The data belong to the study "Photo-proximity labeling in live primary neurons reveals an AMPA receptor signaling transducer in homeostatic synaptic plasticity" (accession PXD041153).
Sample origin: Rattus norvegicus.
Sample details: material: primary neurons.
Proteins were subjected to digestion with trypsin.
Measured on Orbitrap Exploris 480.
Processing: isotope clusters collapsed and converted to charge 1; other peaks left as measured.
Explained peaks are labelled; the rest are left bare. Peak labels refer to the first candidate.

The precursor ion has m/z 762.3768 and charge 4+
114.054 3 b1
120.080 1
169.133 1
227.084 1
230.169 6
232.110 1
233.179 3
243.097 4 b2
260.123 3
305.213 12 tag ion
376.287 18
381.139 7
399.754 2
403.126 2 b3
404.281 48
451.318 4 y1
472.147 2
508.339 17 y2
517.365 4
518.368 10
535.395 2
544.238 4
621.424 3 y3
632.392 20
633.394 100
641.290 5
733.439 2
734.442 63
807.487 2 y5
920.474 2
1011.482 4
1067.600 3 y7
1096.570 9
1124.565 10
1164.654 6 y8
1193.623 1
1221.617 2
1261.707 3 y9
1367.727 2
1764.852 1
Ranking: {"[+42.0106]-AEC[+57.0215]C[+57.0215]VPVC[+57.0215]QRPIC[+57.0215]IPPPYADLGK[+304.2071]": "90%"}
PTMs: acetylation on the N-terminus, carbamidomethylation on C3, carbamidomethylation on C4, carbamidomethylation on C8, carbamidomethylation on C13 and a TMTpro tag on K23; Molecular formula: C126[13C]7H213N33[15N]2O38S4; Precursor mass error: -2.9 ppm; Bond coverage: 10 of 22